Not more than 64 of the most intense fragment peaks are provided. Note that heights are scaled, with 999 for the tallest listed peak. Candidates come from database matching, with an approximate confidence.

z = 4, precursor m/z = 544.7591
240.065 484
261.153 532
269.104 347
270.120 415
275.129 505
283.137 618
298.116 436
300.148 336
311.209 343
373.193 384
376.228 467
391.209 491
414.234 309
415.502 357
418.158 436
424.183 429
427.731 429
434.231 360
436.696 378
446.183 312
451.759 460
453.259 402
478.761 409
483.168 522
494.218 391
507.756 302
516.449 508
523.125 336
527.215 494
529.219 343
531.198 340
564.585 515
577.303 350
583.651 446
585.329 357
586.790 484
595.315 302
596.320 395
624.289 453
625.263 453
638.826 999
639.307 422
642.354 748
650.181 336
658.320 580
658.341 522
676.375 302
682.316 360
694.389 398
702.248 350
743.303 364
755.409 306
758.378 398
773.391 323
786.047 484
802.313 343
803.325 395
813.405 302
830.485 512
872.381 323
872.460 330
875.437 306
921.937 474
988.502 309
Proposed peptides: {"VYDHNDGVSTGEVRDISANK": "possible, 55%"}
Annotation:
ion	m/z
y12 2+	638.826
y2	261.153
y11-NH3 2+	586.790
y8 2+	451.759
b18 3+	639.307
b9 2+	494.218
y9-NH3 2+	507.756
y11 2+	595.315

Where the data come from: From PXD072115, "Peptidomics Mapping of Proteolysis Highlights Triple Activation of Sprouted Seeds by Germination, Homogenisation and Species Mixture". Mass spectrometer used: timsTOF Pro.